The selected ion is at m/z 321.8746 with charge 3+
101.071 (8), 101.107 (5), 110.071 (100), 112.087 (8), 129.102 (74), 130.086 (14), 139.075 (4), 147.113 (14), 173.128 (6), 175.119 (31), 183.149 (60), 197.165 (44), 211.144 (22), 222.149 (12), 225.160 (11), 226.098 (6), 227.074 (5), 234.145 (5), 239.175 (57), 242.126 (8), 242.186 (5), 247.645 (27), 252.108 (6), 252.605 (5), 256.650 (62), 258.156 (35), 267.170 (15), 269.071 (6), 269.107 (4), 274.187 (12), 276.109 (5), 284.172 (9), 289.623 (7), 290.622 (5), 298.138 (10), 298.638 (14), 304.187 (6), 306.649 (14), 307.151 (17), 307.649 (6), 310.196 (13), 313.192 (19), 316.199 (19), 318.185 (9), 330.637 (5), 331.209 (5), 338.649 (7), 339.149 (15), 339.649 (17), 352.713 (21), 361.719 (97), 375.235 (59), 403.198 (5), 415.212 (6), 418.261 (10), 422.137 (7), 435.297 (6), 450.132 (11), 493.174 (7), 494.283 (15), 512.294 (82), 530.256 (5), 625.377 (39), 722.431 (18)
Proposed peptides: {"KIPLHTVR": 0.99}
Modifications: none
Molecular formula: C44H78N14O10
Mass error: -0.6 ppm
Matched intensity: 58%
Organism: Homo sapiens
Peptide ends: one end was not made by the enzyme
Order not shown by the fragments: none
Peak annotations: 101.107 is a1, 110.071 is imm(H), 112.087 is imm(R-NH3), 175.119 is y1, 183.149 is internal IP-CO, 211.144 is internal IP, 225.160 is b2-NH3, 242.186 is b2, 247.645 is y4-H2O^2, 256.650 is y4^2, 274.187 is y2, 304.187 is y5-H2O^2, 313.192 is y5^2, 316.199 is precursor-NH3^3, 352.713 is y6-H2O^2, 361.719 is y6^2, 375.235 is y3, 418.261 is y7^2, 435.297 is b4-NH3, 494.283 is y4-H2O, 512.294 is y4, 625.377 is y5, 722.431 is y6

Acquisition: Sample organism: Homo sapiens. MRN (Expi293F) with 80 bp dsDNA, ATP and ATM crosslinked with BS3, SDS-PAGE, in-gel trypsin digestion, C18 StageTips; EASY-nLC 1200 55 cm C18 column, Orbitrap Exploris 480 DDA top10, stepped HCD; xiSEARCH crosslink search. Conditions of this sample: material: purified recombinant MRN complex with ATM and DNA; strain: Expi293F (expression host); treatment: BS3 crosslinking with 80 bp dsDNA, ATP and ATM; extract: in-gel trypsin digest. The digest was prepared with trypsin. The instrument was Orbitrap Exploris 480. The peak lists were processed by MaxQuant, which moves fragments of known charge to their 1+ m/z.